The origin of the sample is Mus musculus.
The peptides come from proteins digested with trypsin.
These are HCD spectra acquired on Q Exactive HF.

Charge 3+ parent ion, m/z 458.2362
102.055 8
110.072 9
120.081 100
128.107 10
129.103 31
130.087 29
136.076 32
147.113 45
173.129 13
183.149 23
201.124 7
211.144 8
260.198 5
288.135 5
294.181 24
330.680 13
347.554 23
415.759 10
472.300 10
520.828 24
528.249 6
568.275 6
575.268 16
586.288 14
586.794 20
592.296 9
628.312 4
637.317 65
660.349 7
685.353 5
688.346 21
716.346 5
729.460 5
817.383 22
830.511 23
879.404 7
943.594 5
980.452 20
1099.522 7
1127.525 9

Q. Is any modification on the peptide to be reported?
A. No reportable modification.

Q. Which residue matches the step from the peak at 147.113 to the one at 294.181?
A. The interval measures 147.068 and matches phenylalanine (F), residue mass 147.068.

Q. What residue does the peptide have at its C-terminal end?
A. K, that is, lysine.

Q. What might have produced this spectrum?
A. VTCRDLVEYFK (confidence 0.99)

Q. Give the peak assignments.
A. {"120.081": "imm F", "637.317": "y10²⁺", "147.113": "y1", "136.076": "imm Y", "129.103": "y1-H2O", "130.087": "y1-NH3", "294.181": "y2", "688.346": "b6", "586.794": "y9²⁺", "586.288": "y4", "173.129": "a2", "102.055": "imm E", "660.349": "a6", "201.124": "b2", "568.275": "y4-H2O", "685.353": "y5", "288.135": "b5²⁺", "628.312": "y10-H2O²⁺"}

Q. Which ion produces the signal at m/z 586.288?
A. What appears at m/z 586.288 is y4, namely the last 4 residues (EYFK), charge 1+.

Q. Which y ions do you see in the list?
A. y1, y2, y4, y5, y9 and y10.